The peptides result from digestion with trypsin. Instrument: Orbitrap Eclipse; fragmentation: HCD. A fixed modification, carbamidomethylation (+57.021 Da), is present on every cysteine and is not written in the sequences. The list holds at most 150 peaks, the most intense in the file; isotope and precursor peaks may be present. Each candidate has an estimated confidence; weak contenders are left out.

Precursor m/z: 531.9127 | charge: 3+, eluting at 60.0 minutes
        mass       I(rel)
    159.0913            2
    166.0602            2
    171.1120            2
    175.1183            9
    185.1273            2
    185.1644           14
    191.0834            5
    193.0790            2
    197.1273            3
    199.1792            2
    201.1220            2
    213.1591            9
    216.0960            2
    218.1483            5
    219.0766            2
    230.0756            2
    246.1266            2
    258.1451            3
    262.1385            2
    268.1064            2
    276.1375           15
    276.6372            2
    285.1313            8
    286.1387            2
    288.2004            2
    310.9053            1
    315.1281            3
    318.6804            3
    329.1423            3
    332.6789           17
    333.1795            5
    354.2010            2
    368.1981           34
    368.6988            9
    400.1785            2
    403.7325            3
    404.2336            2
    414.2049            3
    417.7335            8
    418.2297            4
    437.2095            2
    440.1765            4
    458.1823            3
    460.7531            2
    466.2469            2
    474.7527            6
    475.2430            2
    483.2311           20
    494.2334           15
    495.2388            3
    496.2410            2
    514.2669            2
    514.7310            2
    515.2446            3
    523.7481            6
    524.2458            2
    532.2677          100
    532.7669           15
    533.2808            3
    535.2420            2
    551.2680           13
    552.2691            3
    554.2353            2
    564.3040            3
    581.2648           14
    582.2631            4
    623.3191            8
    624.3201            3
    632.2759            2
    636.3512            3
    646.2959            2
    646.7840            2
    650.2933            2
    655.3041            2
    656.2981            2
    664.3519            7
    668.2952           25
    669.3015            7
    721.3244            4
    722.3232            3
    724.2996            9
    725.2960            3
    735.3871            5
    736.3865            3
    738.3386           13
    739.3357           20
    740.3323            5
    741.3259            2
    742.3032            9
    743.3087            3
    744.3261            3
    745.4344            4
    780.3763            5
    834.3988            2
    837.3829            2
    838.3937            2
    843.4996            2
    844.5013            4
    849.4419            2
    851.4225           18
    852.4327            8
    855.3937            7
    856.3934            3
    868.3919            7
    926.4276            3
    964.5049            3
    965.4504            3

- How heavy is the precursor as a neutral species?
  Taking the proton mass 1.00728 off the m/z and then multiplying by 3 gives 1592.716 Da.

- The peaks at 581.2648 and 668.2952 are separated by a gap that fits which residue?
  For a gap of 87.0304, the match is serine (S), with residue mass 87.0320.

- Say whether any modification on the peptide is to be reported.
  Yes, as follows: deamidation on N4.

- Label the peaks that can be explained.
  y1 175.1183; y3 437.2095; y4 494.2334; y5 581.2648; y6 668.2952; y7 739.3357; y13 2+ 655.3041; b2 285.1313; b5 554.2353; b7 742.3032; b8 855.3937; b9 926.4276; y6-H2O 650.2933; y7-H2O 721.3244; y8-H2O 834.3988; y13-H2O 2+ 646.2959; y13-NH3 2+ 646.7840; b7-H2O 724.2996; b8-H2O 837.3829; internal PN(+0.98)GST 458.1823; y4 isotope 495.2388; y5 isotope 582.2631; y6 isotope 669.3015; y7-H2O isotope 722.3232; y7 isotope 740.3323; b7 isotope 743.3087; b8-H2O isotope 838.3937; b8 isotope 856.3934

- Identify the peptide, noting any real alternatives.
  FHPN(+0.98)GSTLASSGFDR
Estimated probability: 95%

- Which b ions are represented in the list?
  b2, b5, b7, b8 and b9.